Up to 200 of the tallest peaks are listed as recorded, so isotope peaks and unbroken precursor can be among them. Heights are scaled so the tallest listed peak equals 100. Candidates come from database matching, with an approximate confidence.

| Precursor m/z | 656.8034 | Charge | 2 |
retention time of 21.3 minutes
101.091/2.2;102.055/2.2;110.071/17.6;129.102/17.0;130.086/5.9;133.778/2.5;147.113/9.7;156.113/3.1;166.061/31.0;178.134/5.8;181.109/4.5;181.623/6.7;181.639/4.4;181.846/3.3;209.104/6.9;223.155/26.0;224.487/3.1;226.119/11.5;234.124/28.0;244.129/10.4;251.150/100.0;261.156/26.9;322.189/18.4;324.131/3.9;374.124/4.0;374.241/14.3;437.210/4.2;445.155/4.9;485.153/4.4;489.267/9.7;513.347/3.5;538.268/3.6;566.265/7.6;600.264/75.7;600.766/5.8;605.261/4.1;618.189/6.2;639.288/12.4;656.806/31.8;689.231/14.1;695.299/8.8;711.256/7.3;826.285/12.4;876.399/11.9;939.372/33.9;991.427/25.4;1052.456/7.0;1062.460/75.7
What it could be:
- LHADEEEDINK - 0.99
Modified residues: none | Molecular formula: C54H85N15O23 | Precursor error: -1.5 ppm | Intensity explained: 77% | Peptide ends: one end was not made by the enzyme
Assignments: {"102.055": "imm E", "110.071": "imm H", "129.102": "y1-H2O", "130.086": "y1-NH3", "147.113": "y1", "181.109": "int HA-CO", "209.104": "int HA", "223.155": "a2", "244.129": "y2-NH3", "251.150": "b2", "261.156": "y2", "322.189": "b3", "324.131": "int HAD", "374.241": "y3", "437.210": "b4", "445.155": "int ADEE", "489.267": "y4", "566.265": "b5", "600.264": "y10 2+", "600.766": "y10 2+ isotope", "656.806": "parent 2+", "695.299": "b6", "876.399": "y7", "939.372": "b8", "991.427": "y8", "1052.456": "b9", "1062.460": "y9"}

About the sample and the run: The biological source of the sample is Arabidopsis thaliana. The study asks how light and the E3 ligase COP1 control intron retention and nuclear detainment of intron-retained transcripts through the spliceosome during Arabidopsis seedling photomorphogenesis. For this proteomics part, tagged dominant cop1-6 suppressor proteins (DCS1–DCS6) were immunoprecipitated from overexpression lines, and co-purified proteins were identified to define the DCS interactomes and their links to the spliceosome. Sample conditions: genotype: DCS1 overexpression (YFP tag); treatment: immunoprecipitation bait DCS1 (YFP tag). For digestion, trypsin was used. Which instrument and fragmentation? Orbitrap Fusion and HCD.